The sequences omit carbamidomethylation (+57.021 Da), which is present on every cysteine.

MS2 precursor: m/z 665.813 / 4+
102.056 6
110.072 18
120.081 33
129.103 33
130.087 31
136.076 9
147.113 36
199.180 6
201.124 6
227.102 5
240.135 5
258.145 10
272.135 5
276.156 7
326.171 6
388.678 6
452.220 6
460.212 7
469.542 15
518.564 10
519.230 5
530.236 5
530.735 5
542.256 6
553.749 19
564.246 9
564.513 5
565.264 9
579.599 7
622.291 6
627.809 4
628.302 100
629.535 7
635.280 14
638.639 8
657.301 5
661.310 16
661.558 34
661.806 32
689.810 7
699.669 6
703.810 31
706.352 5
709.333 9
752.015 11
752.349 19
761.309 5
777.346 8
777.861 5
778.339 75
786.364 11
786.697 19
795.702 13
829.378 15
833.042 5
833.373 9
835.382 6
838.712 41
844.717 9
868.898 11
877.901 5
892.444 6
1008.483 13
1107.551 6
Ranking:
- RDYEVDGRDYHFVTSREQMEK (firm)
Mods: none; Measured neutral mass: 2659.223 Da
Matched peaks: imm E at 102.056, imm H at 110.072, imm F at 120.081, y1-18 at 129.103, y1-17 at 130.087, imm Y at 136.076, y1 at 147.113, internal VT at 201.124, y2-18 at 258.145, b2 at 272.135, y2 at 276.156, b11^3+ at 469.542, b12^3+ at 518.564, b9^2+ at 553.749, b4 at 564.246, y10^2+ at 627.809, y15^3+ at 628.302, b10^2+ at 635.280, prec-18^4+ at 661.310, prec-17^4+ at 661.558, prec-17^4+ isotope at 661.806, y17^3+ at 699.669, b11^2+ at 703.810, b17^3+ at 709.333, b18^3+ at 752.015, b18^3+ isotope at 752.349, b6-17 at 761.309, b12^2+ at 777.346, b6 at 778.339, b19^3+ at 795.702, y13^2+ at 835.382, b20^3+ at 838.712, y8 at 1008.483, y9 at 1107.551

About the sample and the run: The sample originates from Homo sapiens. Sample details: method: Q Exactive, LC-MS/MS. The protein sample was treated with trypsin for digestion. Spectra were acquired by HCD fragmentation.